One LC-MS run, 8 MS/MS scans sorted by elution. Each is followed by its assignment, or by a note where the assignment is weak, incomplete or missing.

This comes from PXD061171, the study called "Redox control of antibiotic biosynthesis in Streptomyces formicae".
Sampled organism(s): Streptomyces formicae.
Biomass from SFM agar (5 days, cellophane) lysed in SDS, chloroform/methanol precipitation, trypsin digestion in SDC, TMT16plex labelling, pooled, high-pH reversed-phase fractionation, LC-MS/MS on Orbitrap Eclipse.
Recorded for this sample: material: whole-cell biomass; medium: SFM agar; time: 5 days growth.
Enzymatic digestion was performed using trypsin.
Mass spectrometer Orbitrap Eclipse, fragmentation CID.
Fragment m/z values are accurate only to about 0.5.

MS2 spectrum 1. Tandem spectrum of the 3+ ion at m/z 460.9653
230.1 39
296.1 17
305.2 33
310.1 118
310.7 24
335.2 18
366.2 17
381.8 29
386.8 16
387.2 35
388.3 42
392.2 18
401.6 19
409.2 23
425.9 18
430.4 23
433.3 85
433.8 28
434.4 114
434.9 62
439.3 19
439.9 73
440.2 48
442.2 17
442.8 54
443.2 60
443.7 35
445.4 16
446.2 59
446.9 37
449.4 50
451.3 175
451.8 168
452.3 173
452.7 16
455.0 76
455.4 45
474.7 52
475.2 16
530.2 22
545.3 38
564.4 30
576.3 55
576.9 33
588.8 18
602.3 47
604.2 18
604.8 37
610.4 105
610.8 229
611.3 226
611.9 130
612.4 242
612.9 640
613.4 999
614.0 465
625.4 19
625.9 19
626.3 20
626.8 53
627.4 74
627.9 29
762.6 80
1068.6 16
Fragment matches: 310.1 b3^2+; 381.8 y4^2+; 409.2 b5^2+; 433.3 y1-18; 434.4 y1-17; 451.3 y1; 564.4 y2; 762.6 y4
Match: [TMTpro]-SARPTIK[TMTpro]
P(correct): 55%
Not ruled out: [TMTpro]-SARPTLK[TMTpro] (prob. 35%)
The sequence fits with Ile and with Leu.

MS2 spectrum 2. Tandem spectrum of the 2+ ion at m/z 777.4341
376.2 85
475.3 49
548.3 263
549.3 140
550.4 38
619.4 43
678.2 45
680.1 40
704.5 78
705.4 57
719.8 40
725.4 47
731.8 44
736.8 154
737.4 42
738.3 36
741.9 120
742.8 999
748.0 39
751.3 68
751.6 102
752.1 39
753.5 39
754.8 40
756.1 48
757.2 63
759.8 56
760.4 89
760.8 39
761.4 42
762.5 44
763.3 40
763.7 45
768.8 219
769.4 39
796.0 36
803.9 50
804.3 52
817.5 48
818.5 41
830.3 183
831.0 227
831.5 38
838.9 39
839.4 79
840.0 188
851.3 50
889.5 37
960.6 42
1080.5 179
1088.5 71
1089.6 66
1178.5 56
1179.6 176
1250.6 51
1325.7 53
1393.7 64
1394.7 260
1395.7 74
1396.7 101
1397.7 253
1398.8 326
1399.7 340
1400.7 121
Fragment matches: 376.2 b1; 475.3 b2; 704.5 b5; 737.4 y6; 817.5 b6; 1088.5 b9; 1178.5 y11
Match: [TMTpro]-AVSAAIAAEQYR
P(correct): 90%

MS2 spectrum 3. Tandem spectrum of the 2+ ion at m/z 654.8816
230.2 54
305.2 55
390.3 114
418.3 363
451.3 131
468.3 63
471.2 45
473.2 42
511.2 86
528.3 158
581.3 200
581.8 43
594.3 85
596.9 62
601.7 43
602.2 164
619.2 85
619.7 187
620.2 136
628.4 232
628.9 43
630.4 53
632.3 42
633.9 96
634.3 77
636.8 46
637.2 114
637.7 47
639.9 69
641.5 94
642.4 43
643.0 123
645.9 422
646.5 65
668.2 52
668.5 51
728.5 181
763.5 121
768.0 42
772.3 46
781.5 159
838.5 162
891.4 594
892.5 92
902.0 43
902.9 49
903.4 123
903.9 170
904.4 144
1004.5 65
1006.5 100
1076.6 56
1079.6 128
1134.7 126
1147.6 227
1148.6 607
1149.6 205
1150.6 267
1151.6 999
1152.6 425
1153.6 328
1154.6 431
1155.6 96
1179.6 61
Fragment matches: 390.3 a1; 418.3 b1; 471.2 y5; 511.2 y6-17; 528.3 y6; 581.3 b2; 641.5 y7; 642.4 y7 13C; 645.9 parent-18^2+; 668.5 b3; 728.5 y8; 763.5 b4-18; 781.5 b4; 838.5 b5; 891.4 y9; 892.5 y9 13C; 1006.5 b7; 1134.7 b9
Match: [TMTpro]-LYSIGPAGAR
P(correct): 99%

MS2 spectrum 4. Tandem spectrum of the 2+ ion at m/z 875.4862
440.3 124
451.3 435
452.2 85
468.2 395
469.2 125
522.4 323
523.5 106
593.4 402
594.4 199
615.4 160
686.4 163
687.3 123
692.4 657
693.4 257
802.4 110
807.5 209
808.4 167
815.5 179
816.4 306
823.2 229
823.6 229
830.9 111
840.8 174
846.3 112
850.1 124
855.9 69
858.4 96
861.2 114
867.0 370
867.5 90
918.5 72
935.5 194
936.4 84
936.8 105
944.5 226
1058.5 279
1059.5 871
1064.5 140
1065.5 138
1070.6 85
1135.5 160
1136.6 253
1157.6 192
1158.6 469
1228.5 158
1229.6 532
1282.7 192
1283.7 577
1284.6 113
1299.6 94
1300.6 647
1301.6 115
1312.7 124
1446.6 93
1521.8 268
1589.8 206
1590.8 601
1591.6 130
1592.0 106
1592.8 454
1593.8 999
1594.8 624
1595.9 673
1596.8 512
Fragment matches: 440.3 a1; 451.3 y1; 452.2 y1 13C; 468.2 b1; 469.2 b1 13C; 522.4 y2; 523.5 y2 13C; 593.4 y3; 594.4 y3 13C; 615.4 b2; 686.4 b3; 692.4 y4; 693.4 y4 13C; 807.5 y5; 815.5 b4; 918.5 y6-17; 935.5 y6; 936.4 y6 13C; 1058.5 b6; 1064.5 y7; 1135.5 y8; 1157.6 b7; 1228.5 b8; 1282.7 y9; 1299.6 b9
Match: [TMTpro]-YFAEQDVAAK[TMTpro]
P(correct): 99%

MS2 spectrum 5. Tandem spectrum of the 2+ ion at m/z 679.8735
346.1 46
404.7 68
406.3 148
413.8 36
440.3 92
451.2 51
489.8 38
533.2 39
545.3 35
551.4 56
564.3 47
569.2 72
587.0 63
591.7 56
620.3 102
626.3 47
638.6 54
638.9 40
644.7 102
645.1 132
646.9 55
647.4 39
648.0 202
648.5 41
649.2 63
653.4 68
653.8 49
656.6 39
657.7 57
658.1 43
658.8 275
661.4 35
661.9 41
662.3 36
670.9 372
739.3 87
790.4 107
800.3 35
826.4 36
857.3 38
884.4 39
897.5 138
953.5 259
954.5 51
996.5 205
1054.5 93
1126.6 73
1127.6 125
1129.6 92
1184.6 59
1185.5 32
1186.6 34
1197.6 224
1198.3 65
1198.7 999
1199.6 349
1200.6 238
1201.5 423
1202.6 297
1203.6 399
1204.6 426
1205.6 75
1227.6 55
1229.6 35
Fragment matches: 346.1 y3-17; 406.3 b1; 533.2 y5; 551.4 b2-18; 569.2 b2; 620.3 y6; 626.3 b3; 670.9 parent-18^2+; 739.3 b4; 790.4 y8; 826.4 b5; 897.5 b6; 953.5 y9; 954.5 y9 13C; 996.5 b7; 1127.6 b8; 1184.6 b9; 1185.5 b9 13C
Match: [TMTpro]-TYGLSAVMGR
P(correct): 99%

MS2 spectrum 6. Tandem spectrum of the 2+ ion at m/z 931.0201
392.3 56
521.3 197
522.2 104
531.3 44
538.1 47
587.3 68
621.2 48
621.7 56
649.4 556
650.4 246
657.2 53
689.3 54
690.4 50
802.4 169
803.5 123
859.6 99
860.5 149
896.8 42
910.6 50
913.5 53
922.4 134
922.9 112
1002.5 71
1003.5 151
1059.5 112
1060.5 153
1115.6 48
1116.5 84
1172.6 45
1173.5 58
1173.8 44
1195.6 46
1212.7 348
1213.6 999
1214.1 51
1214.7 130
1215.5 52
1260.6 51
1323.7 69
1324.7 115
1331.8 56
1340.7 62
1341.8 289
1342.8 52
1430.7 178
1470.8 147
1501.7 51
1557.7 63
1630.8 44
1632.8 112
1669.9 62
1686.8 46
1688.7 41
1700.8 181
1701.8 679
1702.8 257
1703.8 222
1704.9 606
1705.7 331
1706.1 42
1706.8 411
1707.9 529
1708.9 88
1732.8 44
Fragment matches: 392.3 b1; 521.3 b2; 531.3 y5; 621.2 a3; 649.4 b3; 650.4 b3 13C; 689.3 y7; 802.4 y8; 859.6 b5; 922.9 parent-17^2+; 1002.5 y10; 1059.5 b7; 1115.6 y11; 1172.6 b8; 1195.6 y12-17; 1212.7 y12; 1323.7 y13-17; 1340.7 y13; 1669.9 b14-17; 1686.8 b14
Match: [TMTpro]-SEQPLAELSAVASVR
P(correct): 99%

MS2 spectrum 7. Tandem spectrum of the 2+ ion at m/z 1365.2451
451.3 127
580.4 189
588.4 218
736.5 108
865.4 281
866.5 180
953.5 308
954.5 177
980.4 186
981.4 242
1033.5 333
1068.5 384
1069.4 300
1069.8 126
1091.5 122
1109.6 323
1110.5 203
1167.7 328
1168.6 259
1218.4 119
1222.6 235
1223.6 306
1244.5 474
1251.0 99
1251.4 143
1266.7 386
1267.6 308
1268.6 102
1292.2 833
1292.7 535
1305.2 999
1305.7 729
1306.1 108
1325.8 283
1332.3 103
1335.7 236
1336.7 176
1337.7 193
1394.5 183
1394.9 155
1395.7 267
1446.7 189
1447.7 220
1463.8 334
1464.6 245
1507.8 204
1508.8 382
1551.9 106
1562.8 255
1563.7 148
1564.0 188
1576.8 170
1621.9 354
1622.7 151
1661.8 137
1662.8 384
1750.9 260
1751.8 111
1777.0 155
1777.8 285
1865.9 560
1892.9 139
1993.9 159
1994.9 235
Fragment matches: 451.3 y1; 580.4 y2; 588.4 b3; 736.5 y4; 865.4 y5; 866.5 y5 13C; 953.5 b6; 954.5 b6 13C; 1068.5 b7; 1069.4 b7 13C; 1091.5 y7-18; 1109.6 y7; 1110.5 y7 13C; 1167.7 b8; 1168.6 b8 13C; 1222.6 y8; 1266.7 b9; 1267.6 b9 13C; 1335.7 y9; 1336.7 y9 13C; 1394.9 b10; 1446.7 y10-17; 1463.8 y10; 1464.6 y10 13C; 1507.8 b11; 1562.8 y11; 1563.7 y11 13C; 1661.8 y12; 1777.0 y13; 1993.9 b15; 1994.9 b15 13C
Match: [TMTpro]-LGISYDDVVQLLEDEGVEK[TMTpro]
P(correct): 99%

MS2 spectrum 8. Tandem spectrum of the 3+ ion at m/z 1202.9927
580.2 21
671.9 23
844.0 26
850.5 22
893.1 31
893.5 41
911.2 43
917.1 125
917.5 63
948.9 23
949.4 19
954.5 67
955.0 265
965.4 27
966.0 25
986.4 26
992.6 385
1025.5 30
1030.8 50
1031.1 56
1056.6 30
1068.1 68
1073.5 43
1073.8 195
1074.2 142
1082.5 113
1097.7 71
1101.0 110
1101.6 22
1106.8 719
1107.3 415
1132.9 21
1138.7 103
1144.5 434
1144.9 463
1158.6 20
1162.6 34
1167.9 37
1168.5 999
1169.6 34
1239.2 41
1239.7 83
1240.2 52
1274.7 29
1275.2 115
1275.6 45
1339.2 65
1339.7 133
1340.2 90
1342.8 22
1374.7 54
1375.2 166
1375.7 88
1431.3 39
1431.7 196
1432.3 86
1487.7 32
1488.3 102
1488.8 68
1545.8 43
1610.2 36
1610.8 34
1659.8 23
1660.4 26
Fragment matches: 1158.6 b8; 1168.5 y19^2+; 1239.7 b17^2+; 1275.2 b18^2+; 1339.7 b19^2+; 1342.8 b10; 1375.2 b20^2+; 1431.7 b21^2+; 1488.3 b22^2+; 1610.2 b24^2+
Match: [TMTpro]-QILVSELALAENTNEDK[TMTpro]AEALLDEVLAS
P(correct): 90%